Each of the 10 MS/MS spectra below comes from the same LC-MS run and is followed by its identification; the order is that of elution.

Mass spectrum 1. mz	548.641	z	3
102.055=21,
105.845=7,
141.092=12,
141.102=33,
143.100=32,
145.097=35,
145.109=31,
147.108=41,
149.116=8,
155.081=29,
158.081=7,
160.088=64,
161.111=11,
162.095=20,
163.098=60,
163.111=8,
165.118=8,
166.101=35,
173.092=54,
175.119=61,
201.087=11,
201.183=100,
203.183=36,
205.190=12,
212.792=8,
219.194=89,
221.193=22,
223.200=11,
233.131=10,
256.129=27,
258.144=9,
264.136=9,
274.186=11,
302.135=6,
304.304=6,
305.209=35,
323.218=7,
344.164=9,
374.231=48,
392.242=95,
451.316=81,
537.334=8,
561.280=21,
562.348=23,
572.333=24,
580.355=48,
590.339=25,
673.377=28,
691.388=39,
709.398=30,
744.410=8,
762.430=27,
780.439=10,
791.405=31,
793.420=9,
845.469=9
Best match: (itraq8)-SPTTATAEEK(itraq8) as its M+1 isotope
ID confidence: 99%
Precursor neutral mass: 1642.901 Da (M+1 peak)
Assigned peaks: 392.242 -> b1+, 451.316 -> y1+, 580.355 -> y2+, 691.388 -> b4+, 305.209 -> whole tag, 709.398 -> y3+, 673.377 -> b4-H2O+, 762.430 -> b5+, 590.339 -> b3+, 572.333 -> b3-H2O+, 562.348 -> a3+, 102.055 -> immonium E, 780.439 -> y4+, 845.469 -> b6-H2O+, 744.410 -> b5-H2O+, 302.135 -> TAE internal

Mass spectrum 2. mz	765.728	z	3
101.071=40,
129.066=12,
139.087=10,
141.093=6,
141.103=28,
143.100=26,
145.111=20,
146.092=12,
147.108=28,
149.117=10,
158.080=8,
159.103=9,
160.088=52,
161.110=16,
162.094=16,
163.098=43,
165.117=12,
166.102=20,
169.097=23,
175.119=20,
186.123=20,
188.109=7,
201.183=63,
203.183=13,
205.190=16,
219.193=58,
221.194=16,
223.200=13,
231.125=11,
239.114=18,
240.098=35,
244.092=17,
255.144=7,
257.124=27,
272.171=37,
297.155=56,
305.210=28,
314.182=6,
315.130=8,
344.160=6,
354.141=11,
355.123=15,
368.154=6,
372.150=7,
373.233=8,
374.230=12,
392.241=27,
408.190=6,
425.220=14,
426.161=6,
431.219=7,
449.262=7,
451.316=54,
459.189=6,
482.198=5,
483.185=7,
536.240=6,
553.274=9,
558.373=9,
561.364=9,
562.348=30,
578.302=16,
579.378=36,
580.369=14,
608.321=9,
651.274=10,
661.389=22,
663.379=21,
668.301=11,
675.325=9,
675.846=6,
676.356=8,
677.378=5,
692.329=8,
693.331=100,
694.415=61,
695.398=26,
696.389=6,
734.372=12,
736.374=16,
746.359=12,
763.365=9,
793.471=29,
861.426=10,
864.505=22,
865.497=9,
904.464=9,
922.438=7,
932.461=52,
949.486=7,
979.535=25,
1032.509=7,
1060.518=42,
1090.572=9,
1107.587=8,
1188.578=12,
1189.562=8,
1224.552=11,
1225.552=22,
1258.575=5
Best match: (itraq8)-SGEDAPAQQQN(deam)AVDQK(itraq8)
ID confidence: 98%
Precursor neutral mass: 2294.162 Da
Assigned peaks: 693.331 -> b4+, 297.155 -> PAQ internal, 451.316 -> y1+, 932.461 -> b7+, 1060.518 -> b8+, 101.071 -> immonium Q, 579.378 -> y2+, 562.348 -> y2-NH3+, 793.471 -> y4+, 305.210 -> whole tag, 392.241 -> b1+, 979.535 -> y6+, 864.505 -> y5+, 578.302 -> b3+, 1188.578 -> b9+, 746.359 -> b5-H2O+, 668.301 -> PAQQQN(deam) internal, 861.426 -> b6+, 553.274 -> PAQQQ internal, 904.464 -> a7+, 1090.572 -> y7-NH3+, 561.364 -> y2-H2O+, 675.325 -> b4-H2O+, 1107.587 -> y7+, 315.130 -> QN(deam)A internal, 449.262 -> b2+, 372.150 -> QQN(deam) internal, 677.378 -> y3-NH3+

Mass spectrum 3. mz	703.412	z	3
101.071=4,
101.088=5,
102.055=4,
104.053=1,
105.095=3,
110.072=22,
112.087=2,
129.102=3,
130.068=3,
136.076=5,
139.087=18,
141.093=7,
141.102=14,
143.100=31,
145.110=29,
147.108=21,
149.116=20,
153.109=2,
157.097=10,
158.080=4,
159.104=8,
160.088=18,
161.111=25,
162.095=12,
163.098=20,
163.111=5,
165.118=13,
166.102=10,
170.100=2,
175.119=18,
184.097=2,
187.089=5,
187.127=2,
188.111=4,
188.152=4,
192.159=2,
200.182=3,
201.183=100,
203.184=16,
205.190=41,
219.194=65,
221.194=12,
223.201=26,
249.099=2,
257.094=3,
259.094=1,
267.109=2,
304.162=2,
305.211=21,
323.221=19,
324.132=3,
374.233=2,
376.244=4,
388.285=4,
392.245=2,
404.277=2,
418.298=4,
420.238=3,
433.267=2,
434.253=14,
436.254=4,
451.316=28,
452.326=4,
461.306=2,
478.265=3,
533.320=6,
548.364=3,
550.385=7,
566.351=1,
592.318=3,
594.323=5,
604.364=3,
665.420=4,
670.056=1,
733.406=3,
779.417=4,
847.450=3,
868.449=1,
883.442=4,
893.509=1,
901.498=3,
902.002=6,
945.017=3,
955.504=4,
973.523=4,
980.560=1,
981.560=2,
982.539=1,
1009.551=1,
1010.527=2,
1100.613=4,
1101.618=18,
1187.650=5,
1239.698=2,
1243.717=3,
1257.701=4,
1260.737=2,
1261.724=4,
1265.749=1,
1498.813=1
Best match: (itraq8)-EVAENYK(itraq8)DVK(itraq8) as its M+1 isotope
ID confidence: 90%
Precursor neutral mass: 2107.214 Da (M+1 peak)
Assigned peaks: 451.316 -> y1+, 305.211 -> whole tag, 434.253 -> b1+, 550.385 -> y2+, 533.320 -> b2+, 136.076 -> immonium Y, 665.420 -> y3+, 102.055 -> immonium E, 779.417 -> b8++, 604.364 -> b3+, 847.450 -> b5+, 733.406 -> b4+, 1010.527 -> b6+

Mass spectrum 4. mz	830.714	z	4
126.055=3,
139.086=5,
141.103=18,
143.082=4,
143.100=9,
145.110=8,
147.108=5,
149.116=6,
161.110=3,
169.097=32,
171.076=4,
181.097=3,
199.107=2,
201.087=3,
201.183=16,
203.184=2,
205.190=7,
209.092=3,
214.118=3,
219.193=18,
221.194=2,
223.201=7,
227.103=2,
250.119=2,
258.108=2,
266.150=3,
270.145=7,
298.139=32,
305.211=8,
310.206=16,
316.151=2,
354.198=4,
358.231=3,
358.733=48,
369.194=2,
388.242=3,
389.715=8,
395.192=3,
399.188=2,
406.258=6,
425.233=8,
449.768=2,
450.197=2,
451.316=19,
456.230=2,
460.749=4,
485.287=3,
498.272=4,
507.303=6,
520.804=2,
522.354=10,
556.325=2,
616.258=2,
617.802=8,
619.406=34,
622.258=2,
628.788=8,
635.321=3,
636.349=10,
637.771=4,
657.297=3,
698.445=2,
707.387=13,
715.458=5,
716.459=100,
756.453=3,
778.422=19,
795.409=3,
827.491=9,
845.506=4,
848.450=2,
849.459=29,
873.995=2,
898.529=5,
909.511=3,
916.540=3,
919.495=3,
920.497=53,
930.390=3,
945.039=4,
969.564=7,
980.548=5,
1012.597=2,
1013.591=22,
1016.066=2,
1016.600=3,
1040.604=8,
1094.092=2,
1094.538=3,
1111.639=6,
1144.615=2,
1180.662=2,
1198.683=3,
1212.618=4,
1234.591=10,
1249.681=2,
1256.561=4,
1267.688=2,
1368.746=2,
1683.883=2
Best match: (itraq8)-TTEAAAAPPK(itraq8)EAAAAASSTPAEPPAK(itraq8) as its M+1 isotope
ID confidence: 99%
Precursor neutral mass: 3318.827 Da (M+1 peak)
Assigned peaks: 716.459 -> y4+, 920.497 -> b7+, 358.733 -> y4++, 619.406 -> y3+, 169.097 -> AP internal, 298.139 -> PAE internal, 849.459 -> b6+, 1013.591 -> y7+, 778.422 -> b5+, 451.316 -> y1+, 141.103 -> AP-CO internal, 310.206 -> y3++, 707.387 -> b4+, 522.354 -> y2+, 636.349 -> b3+, 827.491 -> y5-H2O+, 305.211 -> whole tag, 270.145 -> TPA internal, 406.258 -> b1+, 507.303 -> b2+, 898.529 -> y6-H2O+, 980.548 -> b15++, 143.082 -> AA internal, 945.039 -> b14++, 845.506 -> y5+, 909.511 -> b13++, 395.192 -> PAEP internal, 209.092 -> EP-H2O internal, 756.453 -> PPK(itraq8)E internal, 214.118 -> AAA internal, 201.087 -> EA internal, 916.540 -> y6+, 266.150 -> APP internal, 181.097 -> TP-H2O internal, 1016.066 -> b16++, 449.768 -> y6-H2O++, 399.188 -> TPAE internal, 1144.615 -> b19-H2O++, 227.103 -> EP internal, 698.445 -> y4-H2O+, 199.107 -> TP internal, 1094.092 -> b18-H2O++, 873.995 -> b12++

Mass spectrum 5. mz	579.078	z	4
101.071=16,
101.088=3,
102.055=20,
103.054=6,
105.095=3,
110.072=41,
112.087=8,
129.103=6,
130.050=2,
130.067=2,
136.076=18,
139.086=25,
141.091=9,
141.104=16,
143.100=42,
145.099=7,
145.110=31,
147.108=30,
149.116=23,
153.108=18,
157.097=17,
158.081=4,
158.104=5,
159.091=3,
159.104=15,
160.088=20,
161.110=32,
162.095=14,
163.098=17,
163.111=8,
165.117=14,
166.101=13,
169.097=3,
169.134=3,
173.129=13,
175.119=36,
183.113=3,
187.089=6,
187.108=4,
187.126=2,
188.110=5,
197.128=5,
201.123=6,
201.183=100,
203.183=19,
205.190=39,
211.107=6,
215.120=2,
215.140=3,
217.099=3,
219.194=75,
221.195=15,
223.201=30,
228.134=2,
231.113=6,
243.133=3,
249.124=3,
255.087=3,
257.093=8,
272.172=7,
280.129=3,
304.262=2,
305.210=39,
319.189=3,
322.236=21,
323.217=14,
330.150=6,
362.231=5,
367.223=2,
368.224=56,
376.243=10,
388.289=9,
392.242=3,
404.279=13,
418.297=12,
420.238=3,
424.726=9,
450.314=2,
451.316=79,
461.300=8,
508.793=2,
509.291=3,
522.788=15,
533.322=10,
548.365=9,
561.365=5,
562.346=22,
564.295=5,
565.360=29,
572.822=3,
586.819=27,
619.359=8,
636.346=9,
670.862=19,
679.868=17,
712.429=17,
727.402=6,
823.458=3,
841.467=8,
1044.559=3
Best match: (itraq8)-SGDRQPVQVSIEFNK(itraq8) as its M+1 isotope
ID confidence: 99%
Precursor neutral mass: 2312.283 Da (M+1 peak)
Assigned peaks: 451.316 -> y1+, 305.210 -> whole tag, 565.360 -> y2+, 586.819 -> b8++, 102.055 -> immonium E, 670.862 -> b10-H2O++, 712.429 -> y3+, 679.868 -> b10++, 101.071 -> immonium Q, 522.788 -> b7++, 636.346 -> b9++, 424.726 -> b5++, 841.467 -> y4+, 112.087 -> immonium R-NH3, 727.402 -> b11-H2O++, 564.295 -> b3+, 392.242 -> b1+, 823.458 -> y4-H2O+, 1044.559 -> b7+

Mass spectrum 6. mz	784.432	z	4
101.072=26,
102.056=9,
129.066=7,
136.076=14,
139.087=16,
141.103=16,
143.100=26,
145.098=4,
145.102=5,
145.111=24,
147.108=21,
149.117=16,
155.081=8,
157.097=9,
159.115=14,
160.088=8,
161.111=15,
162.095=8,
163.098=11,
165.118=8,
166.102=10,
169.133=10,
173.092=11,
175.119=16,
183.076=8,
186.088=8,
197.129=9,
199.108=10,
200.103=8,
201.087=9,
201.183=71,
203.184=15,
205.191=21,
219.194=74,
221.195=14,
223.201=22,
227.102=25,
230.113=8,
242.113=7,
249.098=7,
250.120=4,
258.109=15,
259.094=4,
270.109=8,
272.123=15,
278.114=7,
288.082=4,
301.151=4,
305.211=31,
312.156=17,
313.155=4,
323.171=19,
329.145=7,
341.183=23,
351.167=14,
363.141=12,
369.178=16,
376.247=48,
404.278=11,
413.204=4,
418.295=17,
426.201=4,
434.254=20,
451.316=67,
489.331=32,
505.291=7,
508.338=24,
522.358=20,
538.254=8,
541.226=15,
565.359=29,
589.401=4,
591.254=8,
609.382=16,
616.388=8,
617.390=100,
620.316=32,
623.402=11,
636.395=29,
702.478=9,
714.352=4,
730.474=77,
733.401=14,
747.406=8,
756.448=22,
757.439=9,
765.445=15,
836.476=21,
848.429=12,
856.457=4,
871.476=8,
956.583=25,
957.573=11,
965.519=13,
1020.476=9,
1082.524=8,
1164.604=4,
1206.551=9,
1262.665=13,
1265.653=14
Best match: (itraq8)-ALQIPEPVDTQTSAITAQEAEANK(itraq8) as its M+1 isotope
ID confidence: 98%
Precursor neutral mass: 3133.699 Da (M+1 peak)
Assigned peaks: 617.390 -> b3+, 730.474 -> b4+, 451.316 -> y1+, 376.247 -> b1+, 489.331 -> b2+, 305.211 -> whole tag, 565.359 -> y2+, 636.395 -> y3+, 101.072 -> immonium Q, 836.476 -> y5+, 312.156 -> PVD internal, 272.123 -> AEA internal, 765.445 -> y4+, 1265.653 -> y9+, 965.519 -> y6+, 102.056 -> immonium E, 702.478 -> a4+, 329.145 -> AQE internal, 589.401 -> a3+, 301.151 -> TAQ internal, 1164.604 -> y8+, 413.204 -> PVDT internal

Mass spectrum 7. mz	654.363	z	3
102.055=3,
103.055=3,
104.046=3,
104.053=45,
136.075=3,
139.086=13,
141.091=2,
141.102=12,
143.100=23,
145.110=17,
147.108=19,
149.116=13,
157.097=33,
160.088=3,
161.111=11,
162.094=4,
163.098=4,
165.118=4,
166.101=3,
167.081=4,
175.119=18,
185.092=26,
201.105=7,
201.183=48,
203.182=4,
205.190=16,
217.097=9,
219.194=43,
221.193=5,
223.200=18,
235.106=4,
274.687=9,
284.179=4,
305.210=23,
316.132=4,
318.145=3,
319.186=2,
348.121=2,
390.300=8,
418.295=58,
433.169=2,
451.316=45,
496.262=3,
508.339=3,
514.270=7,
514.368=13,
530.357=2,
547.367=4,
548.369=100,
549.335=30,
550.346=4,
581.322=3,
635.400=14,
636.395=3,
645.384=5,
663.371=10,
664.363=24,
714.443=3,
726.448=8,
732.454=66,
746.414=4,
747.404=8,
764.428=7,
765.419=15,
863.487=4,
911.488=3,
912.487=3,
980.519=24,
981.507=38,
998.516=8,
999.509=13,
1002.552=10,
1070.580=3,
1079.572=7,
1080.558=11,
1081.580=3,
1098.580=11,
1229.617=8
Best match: (itraq8)-IMN(deam)TFSVMPSPK(itraq8)
ID confidence: 90%
Precursor neutral mass: 1960.067 Da
Assigned peaks: 548.369 -> y2+, 732.454 -> y4+, 418.295 -> b1+, 451.316 -> y1+, 104.053 -> immonium M, 981.507 -> b6-H2O+, 157.097 -> PS-CO internal, 549.335 -> b2+, 185.092 -> PS internal, 664.363 -> b3+, 305.210 -> whole tag, 635.400 -> y3+, 999.509 -> b6+, 1080.558 -> b7-H2O+, 1098.580 -> b7+, 274.687 -> y2++, 217.097 -> FS-H2O internal, 390.300 -> a1+, 747.404 -> b4-H2O+, 1229.617 -> b8+, 167.081 -> PS-H2O internal, 863.487 -> y5+, 235.106 -> FS internal, 316.132 -> MPS internal, 714.443 -> y4-H2O+, 1070.580 -> a7+, 318.145 -> SVM internal, 348.121 -> MN(deam)T internal, 530.357 -> y2-H2O+

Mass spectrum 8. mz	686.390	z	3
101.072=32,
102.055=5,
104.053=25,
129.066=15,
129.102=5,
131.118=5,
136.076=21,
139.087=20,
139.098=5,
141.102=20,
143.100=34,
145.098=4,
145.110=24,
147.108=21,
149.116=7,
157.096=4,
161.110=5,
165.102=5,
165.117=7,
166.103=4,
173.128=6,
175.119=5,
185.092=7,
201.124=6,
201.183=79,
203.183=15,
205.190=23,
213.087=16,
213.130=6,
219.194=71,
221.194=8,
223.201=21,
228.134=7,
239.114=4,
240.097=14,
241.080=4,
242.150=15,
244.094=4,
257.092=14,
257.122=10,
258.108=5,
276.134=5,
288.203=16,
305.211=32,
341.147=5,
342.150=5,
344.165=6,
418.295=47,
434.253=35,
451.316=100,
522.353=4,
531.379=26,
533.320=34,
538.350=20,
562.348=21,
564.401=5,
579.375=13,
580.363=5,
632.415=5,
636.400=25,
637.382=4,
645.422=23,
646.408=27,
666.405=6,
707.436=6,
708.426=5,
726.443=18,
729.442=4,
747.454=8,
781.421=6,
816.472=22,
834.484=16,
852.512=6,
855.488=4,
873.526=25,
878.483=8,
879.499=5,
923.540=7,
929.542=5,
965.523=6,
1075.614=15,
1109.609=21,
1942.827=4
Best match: (itraq8)-LINIDFASPDQSK(itraq8) as its M+1 isotope
ID confidence: 99%
Precursor neutral mass: 2056.148 Da (M+1 peak)
Assigned peaks: 451.316 -> y1+, 418.295 -> b1+, 305.211 -> whole tag, 101.072 -> immonium Q, 531.379 -> b2+, 873.526 -> b5+, 645.422 -> b3+, 538.350 -> y2+, 878.483 -> y5+, 666.405 -> y3+, 965.523 -> y6+, 341.147 -> PDQ internal

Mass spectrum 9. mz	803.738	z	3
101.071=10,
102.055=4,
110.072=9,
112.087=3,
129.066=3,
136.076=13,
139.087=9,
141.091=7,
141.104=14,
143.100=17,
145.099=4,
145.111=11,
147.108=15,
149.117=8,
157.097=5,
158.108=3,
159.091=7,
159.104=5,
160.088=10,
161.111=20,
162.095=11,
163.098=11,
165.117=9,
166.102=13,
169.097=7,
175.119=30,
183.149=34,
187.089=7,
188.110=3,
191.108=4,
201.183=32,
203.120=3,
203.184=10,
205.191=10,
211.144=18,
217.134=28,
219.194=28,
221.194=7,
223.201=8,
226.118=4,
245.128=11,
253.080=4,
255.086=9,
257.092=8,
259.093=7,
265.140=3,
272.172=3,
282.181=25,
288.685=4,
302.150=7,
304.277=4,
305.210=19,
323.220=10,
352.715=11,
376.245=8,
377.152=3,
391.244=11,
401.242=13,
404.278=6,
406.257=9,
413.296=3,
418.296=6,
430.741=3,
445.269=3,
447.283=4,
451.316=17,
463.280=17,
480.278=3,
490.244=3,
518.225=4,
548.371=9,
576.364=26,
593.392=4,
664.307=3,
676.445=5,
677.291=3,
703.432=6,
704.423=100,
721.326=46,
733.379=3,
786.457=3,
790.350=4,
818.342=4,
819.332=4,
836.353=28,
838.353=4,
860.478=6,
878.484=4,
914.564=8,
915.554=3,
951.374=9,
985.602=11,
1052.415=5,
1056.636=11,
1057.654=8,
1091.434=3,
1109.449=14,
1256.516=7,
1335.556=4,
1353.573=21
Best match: (itraq8)-TGLQPLAAPFGTDN(deam)GSSWER
ID confidence: 99%
Precursor neutral mass: 2408.192 Da
Assigned peaks: 704.423 -> b4+, 721.326 -> y6+, 175.119 -> y1+, 836.353 -> y7+, 576.364 -> b3+, 282.181 -> PLA internal, 1353.573 -> y12+, 305.210 -> whole tag, 463.280 -> b2+, 1109.449 -> y10+, 985.602 -> b7+, 1056.636 -> b8+, 101.071 -> immonium Q, 548.371 -> a3+, 406.257 -> b1+, 951.374 -> y8+, 914.564 -> b6+, 1256.516 -> y11+, 159.091 -> immonium W, 302.150 -> PFG internal, 1052.415 -> y9+, 518.225 -> PFGTD internal, 818.342 -> y7-H2O+, 102.055 -> immonium E, 819.332 -> y7-NH3+, 1335.556 -> y12-H2O+, 112.087 -> immonium R-NH3, 664.307 -> y5+, 677.291 -> y12++, 1091.434 -> y10-H2O+, 445.269 -> b2-H2O+, 490.244 -> y3+

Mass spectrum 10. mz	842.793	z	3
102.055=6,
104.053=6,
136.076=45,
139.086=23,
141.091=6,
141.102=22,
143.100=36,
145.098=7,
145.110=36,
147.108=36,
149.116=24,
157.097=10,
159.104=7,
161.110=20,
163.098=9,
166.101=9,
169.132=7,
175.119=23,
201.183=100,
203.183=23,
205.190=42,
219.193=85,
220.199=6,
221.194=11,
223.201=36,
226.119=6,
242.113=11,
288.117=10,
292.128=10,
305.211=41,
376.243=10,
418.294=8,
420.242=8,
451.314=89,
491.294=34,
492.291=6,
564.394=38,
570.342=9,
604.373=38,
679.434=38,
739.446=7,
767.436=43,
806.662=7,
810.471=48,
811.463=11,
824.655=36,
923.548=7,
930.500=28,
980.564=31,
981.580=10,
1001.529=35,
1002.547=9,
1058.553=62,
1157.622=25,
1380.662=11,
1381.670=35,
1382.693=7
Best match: (itraq8)-WIYYAGVSATEGIMDLK(itraq8) as its M+1 isotope
ID confidence: 99%
Precursor neutral mass: 2525.357 Da (M+1 peak)
Assigned peaks: 451.314 -> y1+, 1058.553 -> b6+, 810.471 -> y4+, 136.076 -> immonium Y, 767.436 -> b3+, 305.211 -> whole tag, 564.394 -> y2+, 604.373 -> b2+, 679.434 -> y3+, 1001.529 -> b5+, 491.294 -> b1+, 980.564 -> y6+, 930.500 -> b4+, 1157.622 -> b7+, 288.117 -> TEG internal, 157.097 -> GV internal, 292.128 -> YAG internal, 923.548 -> y5+, 739.446 -> a3+, 104.053 -> immonium M, 102.055 -> immonium E

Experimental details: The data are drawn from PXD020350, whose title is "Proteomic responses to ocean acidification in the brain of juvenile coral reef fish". Sample origin: Acanthochromis polyacanthus. Experimental condition: material: whole brain; time: juvenile, 5 weeks old; extract: protein, tryptic peptides, SCX fractionated; mixed channels: control and elevated CO2 (short-term, long-term, inter-generational) for sensitive and tolerant parental phenotypes. Digestion: trypsin. Acquisition instrument: Q Exactive HF.